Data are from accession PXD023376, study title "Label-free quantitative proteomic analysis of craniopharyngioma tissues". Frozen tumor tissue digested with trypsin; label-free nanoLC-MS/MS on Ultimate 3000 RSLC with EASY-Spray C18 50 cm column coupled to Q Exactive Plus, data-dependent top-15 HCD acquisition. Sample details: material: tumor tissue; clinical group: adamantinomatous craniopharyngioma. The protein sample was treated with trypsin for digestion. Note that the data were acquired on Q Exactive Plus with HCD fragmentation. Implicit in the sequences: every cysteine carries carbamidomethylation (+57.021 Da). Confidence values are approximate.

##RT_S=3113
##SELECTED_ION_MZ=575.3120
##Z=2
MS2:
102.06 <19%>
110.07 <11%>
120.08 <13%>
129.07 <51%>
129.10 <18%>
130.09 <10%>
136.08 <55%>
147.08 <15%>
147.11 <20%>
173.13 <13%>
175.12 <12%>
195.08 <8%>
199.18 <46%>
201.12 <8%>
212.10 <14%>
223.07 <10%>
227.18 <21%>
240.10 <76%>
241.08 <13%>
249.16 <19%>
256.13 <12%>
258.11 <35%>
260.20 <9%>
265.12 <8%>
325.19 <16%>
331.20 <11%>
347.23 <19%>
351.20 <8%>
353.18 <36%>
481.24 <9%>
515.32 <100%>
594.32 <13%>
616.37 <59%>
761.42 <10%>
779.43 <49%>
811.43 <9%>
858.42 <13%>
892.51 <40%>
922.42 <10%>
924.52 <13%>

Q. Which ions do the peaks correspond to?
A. 147.11 is y1 | 260.20 is y2 | 347.23 is y3 | 515.32 is y5 | 616.37 is y6 | 779.43 is y7 | 892.51 is y8 | 258.11 is b2 | 129.10 is y1-H2O | 130.09 is y1-NH3 | 249.16 is y5-H2O++ | 761.42 is y7-H2O | 240.10 is b2-H2O | 241.08 is b2-NH3 | 353.18 is b3-H2O | 102.06 is a1 | 173.13 is internal-SL-CO | 201.12 is internal-SL | 256.13 is internal-PAS | 265.12 is internal-YT | 136.08 is imm. Y

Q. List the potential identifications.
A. EQLYTPASLK (prob. 99%)

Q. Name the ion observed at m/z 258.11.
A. For m/z 258.11, the assignment is b2: the first 2 residues (EQ), charge 1+.

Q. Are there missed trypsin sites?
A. Zero missed sites.

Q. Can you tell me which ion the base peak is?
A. m/z: 515.32 | Ion: y5 | Description: the last 5 residues (PASLK), charge 1+

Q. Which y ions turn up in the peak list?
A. y1, y2, y3, y5, y6, y7 and y8.